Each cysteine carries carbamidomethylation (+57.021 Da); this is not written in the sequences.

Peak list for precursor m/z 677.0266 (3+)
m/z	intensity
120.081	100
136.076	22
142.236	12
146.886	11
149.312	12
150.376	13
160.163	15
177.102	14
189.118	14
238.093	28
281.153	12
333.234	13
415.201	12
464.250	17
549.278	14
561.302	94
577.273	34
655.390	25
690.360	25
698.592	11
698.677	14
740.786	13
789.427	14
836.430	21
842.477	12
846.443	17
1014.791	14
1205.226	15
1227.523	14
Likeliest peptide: (carb)-GHPELIVGFNTFLPPGYK (speculative)
Precursor neutral mass: 2028.058 Da
Assigned peaks: 120.081 -> Imm-F, 136.076 -> Imm-Y, 238.093 -> b2, 281.153 -> y5(2+), 464.250 -> y4, 549.278 -> a5, 561.302 -> y5, 577.273 -> b5, 690.360 -> b6, 789.427 -> b7, 846.443 -> b8

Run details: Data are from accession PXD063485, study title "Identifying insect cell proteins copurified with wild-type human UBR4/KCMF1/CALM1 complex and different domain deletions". The sample material stems from Trichoplusia ni. Experimental condition: strain: High Five cells; material: purified recombinant human UBR4/KCMF1/CALM1 complex with copurified insect proteins; extract: HisTrap affinity and size-exclusion purification. Peptides were produced with trypsin as the protease. Data were collected with HCD fragmentation on Orbitrap Exploris 480.